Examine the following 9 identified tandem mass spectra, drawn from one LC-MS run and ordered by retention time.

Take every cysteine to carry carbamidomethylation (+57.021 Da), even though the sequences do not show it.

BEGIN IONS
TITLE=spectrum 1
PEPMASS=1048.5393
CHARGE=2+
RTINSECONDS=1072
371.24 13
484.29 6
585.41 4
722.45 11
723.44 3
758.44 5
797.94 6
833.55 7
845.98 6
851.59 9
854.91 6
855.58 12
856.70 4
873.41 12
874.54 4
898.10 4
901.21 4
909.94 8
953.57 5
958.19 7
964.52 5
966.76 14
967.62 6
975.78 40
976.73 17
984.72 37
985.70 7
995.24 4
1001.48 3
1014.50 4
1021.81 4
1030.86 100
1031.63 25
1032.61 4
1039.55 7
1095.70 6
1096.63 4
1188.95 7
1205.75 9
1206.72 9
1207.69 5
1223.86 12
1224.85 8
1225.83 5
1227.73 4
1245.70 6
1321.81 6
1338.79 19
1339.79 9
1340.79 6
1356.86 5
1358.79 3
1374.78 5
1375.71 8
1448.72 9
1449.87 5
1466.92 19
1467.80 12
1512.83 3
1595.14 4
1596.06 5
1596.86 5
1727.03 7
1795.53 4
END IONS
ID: EMQIKKDQMIEHTISHK (very high)
Calculated mass: 2095.0554 Da; Bonds covered: 9 of 16; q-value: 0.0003; Taxon: Bacillus subtilis
Identified fragments: 371.24 (y3 or b3-H2O) | 585.41 (y5) | 722.45 (y6) | 723.44 (y6 isotope) | 758.44 (b6) | 833.55 (y7-H2O) | 851.59 (y7) | 855.58 (b7-H2O) | 873.41 (b7) | 874.54 (b7 isotope) | 909.94 (y15-H2O++) | 964.52 (y8) | 966.76 (b16-H2O++) | 975.78 (b16++) | 1001.48 (b8) | 1095.70 (y9) | 1096.63 (y9 isotope) | 1205.75 (y10-H2O) | 1206.72 (y10-NH3) | 1207.69 (y10-NH3 isotope) | 1223.86 (y10) | 1224.85 (y10 isotope) | 1227.73 (b10-H2O) | 1245.70 (b10) | 1321.81 (y11-NH3) | 1338.79 (y11) | 1339.79 (y11 isotope) | 1356.86 (b11-H2O) | 1374.78 (b11) | 1448.72 (y12-H2O) | 1466.92 (y12) | 1467.80 (y12 isotope) | 1596.06 (b13-NH3)

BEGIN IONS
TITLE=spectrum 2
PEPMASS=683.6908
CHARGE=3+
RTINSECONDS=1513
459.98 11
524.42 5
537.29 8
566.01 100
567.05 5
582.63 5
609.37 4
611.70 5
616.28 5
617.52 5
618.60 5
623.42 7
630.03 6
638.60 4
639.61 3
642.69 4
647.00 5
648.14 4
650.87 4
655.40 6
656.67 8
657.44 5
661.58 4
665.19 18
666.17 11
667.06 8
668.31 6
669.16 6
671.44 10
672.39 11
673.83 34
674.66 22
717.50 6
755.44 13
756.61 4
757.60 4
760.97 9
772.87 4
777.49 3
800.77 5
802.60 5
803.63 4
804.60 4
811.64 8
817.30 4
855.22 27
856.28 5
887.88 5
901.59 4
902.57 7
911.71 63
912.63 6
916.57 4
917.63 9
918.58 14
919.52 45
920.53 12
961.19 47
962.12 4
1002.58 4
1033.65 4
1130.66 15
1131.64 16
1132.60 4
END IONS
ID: KVISTSTSDPDYAFYVKK (very high)
Calculated mass: 2048.0466 Da; Bonds covered: 11 of 17; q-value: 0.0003; Taxon: Bacillus subtilis
Identified fragments: 459.98 (y7++) | 537.29 (y4) | 566.01 (y9++) | 623.42 (y10++) | 755.44 (y6) | 756.61 (y6 isotope) | 760.97 (y13++) | 811.64 (y14++) | 855.22 (y15++) | 911.71 (y16++) | 918.58 (y7) | 919.52 (b9) | 920.53 (b9 isotope) | 961.19 (y17++) | 1033.65 (y8) | 1130.66 (y9) | 1131.64 (b11) | 1132.60 (b11 isotope)

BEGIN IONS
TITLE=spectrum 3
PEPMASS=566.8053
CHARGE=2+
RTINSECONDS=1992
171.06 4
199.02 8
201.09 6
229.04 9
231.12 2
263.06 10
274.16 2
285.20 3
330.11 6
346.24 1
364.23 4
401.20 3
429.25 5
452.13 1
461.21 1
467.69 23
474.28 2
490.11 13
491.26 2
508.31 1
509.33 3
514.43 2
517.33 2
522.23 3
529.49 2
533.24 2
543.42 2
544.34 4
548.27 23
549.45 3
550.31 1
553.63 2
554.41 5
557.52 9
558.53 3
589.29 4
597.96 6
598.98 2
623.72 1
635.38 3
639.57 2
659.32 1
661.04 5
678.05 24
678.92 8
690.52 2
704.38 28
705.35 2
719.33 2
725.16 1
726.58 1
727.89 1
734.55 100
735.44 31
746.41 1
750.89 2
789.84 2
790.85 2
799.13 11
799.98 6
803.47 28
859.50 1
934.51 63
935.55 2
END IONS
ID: VVMVDDSIVR (very high)
Calculated mass: 1131.5958 Da; Bonds covered: 7 of 9; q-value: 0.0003; Taxon: Bacillus subtilis
Identified fragments: 171.06 (a2) | 199.02 (b2) | 274.16 (y2) | 330.11 (b3) | 401.20 (a4) | 429.25 (b4) | 467.69 (y8++) | 474.28 (y4) | 517.33 (y9++) | 544.34 (b5) | 557.52 (parent-H2O++) | 589.29 (y5) | 659.32 (b6) | 704.38 (y6) | 705.35 (y6 isotope) | 803.47 (y7) | 934.51 (y8) | 935.55 (y8 isotope)

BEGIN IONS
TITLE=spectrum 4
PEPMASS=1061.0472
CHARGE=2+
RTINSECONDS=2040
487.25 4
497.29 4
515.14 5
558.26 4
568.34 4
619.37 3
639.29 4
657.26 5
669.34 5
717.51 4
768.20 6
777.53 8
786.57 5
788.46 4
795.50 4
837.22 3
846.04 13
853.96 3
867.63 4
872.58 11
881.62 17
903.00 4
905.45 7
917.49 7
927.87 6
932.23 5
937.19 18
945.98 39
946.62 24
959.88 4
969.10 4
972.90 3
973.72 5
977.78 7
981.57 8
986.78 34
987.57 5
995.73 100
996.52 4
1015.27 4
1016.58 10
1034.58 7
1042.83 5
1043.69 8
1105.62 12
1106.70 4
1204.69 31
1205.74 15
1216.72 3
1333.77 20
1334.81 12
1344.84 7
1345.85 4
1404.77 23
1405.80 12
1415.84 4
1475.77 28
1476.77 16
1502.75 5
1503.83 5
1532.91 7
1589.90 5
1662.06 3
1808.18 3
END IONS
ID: ANKFSASAKEAVEAAGGTAEVI (very high)
Calculated mass: 2120.0750 Da; Bonds covered: 16 of 21; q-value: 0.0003; Taxon: Bacillus subtilis
Identified fragments: 619.37 (b6) | 717.51 (y8) | 777.53 (b8) | 788.46 (y9) | 846.04 (b18++) | 872.58 (b19-H2O++) | 881.62 (b19++) | 905.45 (b9) | 917.49 (y10) | 937.19 (b20-H2O++) | 945.98 (b20++) | 986.78 (b21-H2O++) | 995.73 (b21++) | 1016.58 (y11 or b10-H2O) | 1034.58 (b10) | 1105.62 (b11) | 1106.70 (b11 isotope) | 1204.69 (b12) | 1205.74 (b12 isotope) | 1216.72 (y13) | 1333.77 (b13) | 1334.81 (b13 isotope) | 1344.84 (y14) | 1345.85 (y14 isotope) | 1404.77 (b14) | 1405.80 (b14 isotope) | 1415.84 (y15) | 1475.77 (b15) | 1476.77 (b15 isotope) | 1502.75 (y16) | 1503.83 (y16 isotope) | 1532.91 (b16) | 1589.90 (b17)

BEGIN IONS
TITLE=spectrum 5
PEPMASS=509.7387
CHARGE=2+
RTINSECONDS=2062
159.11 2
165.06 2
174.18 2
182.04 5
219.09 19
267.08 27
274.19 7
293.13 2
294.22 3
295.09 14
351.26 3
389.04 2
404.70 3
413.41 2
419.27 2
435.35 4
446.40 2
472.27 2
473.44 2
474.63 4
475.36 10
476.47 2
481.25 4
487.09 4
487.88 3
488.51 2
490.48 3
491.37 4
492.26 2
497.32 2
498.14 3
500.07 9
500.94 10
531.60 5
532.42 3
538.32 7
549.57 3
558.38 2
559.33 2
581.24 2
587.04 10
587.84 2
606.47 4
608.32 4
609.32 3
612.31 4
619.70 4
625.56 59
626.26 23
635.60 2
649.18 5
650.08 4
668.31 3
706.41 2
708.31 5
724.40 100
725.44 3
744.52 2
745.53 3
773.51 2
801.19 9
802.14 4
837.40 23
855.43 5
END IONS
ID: YMWKVEY (very high)
Calculated mass: 1017.4630 Da; Bonds covered: 6 of 6; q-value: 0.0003; Taxon: Bacillus subtilis
Identified fragments: 159.11 (immonium W) | 182.04 (y1) | 267.08 (a2) | 293.13 (y2-H2O) | 295.09 (b2) | 481.25 (b3) | 500.94 (parent-H2O++) | 538.32 (y4) | 609.32 (b4) | 706.41 (y5-H2O) | 708.31 (b5) | 724.40 (y5) | 725.44 (y5 isotope) | 837.40 (b6) | 855.43 (y6)

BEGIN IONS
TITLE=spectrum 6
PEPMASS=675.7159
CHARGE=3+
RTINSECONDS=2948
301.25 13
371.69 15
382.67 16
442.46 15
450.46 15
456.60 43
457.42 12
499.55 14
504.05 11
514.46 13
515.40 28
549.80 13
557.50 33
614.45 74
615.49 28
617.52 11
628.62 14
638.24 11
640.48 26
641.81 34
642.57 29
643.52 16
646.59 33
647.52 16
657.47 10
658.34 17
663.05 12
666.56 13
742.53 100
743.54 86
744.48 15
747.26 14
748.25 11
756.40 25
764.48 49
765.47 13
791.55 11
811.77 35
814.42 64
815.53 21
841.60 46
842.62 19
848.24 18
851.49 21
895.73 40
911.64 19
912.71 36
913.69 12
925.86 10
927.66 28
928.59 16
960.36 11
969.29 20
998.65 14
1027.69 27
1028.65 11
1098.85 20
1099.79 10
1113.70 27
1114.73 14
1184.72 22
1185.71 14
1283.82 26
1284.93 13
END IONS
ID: AMLRGVDALADAVKVTLGPK (very high)
Calculated mass: 2024.1452 Da; Bonds covered: 10 of 19; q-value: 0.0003; Taxon: Bacillus subtilis
Identified fragments: 301.25 (y3) | 514.46 (y10++) | 515.40 (y5) | 549.80 (y11++) | 557.50 (b11++) | 614.45 (y6) | 615.49 (y6 isotope) | 641.81 (y13++) | 742.53 (y7) | 814.42 (b8) | 815.53 (b8 isotope) | 841.60 (y8) | 842.62 (y8 isotope) | 912.71 (y9) | 913.69 (y9 isotope) | 927.66 (b9) | 928.59 (b9 isotope) | 998.65 (b10) | 1027.69 (y10) | 1028.65 (y10 isotope) | 1098.85 (y11) | 1099.79 (y11 isotope) | 1113.70 (b11) | 1114.73 (b11 isotope) | 1184.72 (b12) | 1185.71 (b12 isotope) | 1283.82 (b13) | 1284.93 (b13 isotope)

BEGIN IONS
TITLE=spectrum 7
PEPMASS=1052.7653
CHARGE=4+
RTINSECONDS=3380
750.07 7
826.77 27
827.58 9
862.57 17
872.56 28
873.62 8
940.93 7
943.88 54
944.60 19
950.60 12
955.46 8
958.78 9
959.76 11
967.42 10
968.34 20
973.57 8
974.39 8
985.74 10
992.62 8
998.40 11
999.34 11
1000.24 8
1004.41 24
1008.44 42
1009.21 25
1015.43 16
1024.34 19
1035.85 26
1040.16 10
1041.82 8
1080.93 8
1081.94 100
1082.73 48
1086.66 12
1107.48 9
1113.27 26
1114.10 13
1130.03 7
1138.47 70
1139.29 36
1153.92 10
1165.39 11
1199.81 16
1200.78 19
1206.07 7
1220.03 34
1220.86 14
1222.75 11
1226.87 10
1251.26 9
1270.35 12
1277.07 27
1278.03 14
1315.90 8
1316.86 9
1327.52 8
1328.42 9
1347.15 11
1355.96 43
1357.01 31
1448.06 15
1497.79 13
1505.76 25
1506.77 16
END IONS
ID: KESELEGVTLLGNQGTNYLFEYAPDVLESFPNKHVNR (high)
Calculated mass: 4207.0862 Da; Bonds covered: 8 of 36; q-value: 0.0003; Taxon: Bacillus subtilis
Identified fragments: 750.07 (b14++) | 872.56 (b8) | 873.62 (b8 isotope) | 940.93 (y24-H2O+++) | 955.46 (b9-H2O) | 967.42 (b18++) | 973.57 (b9) | 1024.34 (b19++) | 1081.94 (y18++) | 1086.66 (b10) | 1138.47 (y19++) | 1199.81 (b11) | 1220.03 (y20++) | 1327.52 (y22++ or b24++) | 1355.96 (y23++)

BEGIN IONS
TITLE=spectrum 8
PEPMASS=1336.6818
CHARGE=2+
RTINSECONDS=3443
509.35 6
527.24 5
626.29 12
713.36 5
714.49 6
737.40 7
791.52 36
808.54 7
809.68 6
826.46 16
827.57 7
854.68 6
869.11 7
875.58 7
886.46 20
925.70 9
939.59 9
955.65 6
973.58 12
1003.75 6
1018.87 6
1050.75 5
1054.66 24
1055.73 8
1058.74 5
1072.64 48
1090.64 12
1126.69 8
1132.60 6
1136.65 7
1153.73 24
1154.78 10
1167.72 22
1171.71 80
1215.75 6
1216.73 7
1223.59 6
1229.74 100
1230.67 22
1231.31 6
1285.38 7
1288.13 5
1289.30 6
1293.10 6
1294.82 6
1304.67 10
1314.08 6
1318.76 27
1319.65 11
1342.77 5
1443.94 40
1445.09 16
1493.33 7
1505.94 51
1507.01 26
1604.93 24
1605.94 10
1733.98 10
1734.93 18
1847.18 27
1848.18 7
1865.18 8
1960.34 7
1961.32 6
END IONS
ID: VQKELDILEVYLPEQLSEEELR (very high)
Calculated mass: 2671.3956 Da; Bonds covered: 10 of 21; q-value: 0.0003; Taxon: Bacillus subtilis
Identified fragments: 713.36 (b6) | 808.54 (b7-H2O) | 826.46 (b7) | 827.57 (b7 isotope) | 875.58 (y7) | 939.59 (b8) | 1003.75 (y8) | 1050.75 (b9-H2O) | 1132.60 (y9) | 1167.72 (b10) | 1229.74 (y10) | 1230.67 (y10 isotope) | 1342.77 (y11) | 1443.94 (b12) | 1445.09 (b12 isotope) | 1505.94 (y12) | 1507.01 (y12 isotope) | 1604.93 (y13) | 1605.94 (y13 isotope) | 1733.98 (y14) | 1847.18 (y15) | 1848.18 (y15 isotope)

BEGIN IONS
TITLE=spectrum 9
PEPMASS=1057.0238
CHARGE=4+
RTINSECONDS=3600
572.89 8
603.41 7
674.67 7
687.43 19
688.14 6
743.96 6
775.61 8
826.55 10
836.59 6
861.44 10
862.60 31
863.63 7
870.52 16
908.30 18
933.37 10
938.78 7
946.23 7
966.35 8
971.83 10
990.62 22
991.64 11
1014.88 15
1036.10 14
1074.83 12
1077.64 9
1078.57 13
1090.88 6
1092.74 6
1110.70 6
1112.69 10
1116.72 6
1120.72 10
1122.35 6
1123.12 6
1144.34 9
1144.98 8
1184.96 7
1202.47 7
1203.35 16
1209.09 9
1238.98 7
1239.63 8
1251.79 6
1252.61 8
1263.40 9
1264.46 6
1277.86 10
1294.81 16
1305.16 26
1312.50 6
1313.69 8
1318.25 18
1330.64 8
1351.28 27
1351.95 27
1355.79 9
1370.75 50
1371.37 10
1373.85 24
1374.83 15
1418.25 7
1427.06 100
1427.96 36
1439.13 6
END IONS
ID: RMNIFEASQPNFLEQLDLSKYTLLPNTAGASTAEEAVR (high)
Calculated mass: 4224.1161 Da; Bonds covered: 7 of 37; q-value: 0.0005; Taxon: Bacillus subtilis
Identified fragments: 603.41 (y5) | 775.61 (y7) | 862.60 (y8 or b7) | 990.62 (y10) | 991.64 (y10 isotope) | 1077.64 (b9) | 1263.40 (b21++) | 1318.25 (b36+++) | 1351.28 (b37+++ or y37-H2O+++) | 1355.79 (y14-H2O) | 1373.85 (y14) | 1374.83 (y14 isotope) | 1427.06 (b24++)

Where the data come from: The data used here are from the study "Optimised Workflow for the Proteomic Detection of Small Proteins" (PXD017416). The biological source of the sample is Bacillus subtilis subsp. subtilis str. 168. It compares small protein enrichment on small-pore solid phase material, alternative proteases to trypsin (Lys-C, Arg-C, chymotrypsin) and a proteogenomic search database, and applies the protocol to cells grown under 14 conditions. Recorded for this sample: strain: 168 trp+; material: cells (intracellular proteins); extract: Arg-C digest; method: LTQ Orbitrap Elite, CID. The sample was digested using trypsin. Fragmentation | CID. Fragment tolerance: 0.5 m/z.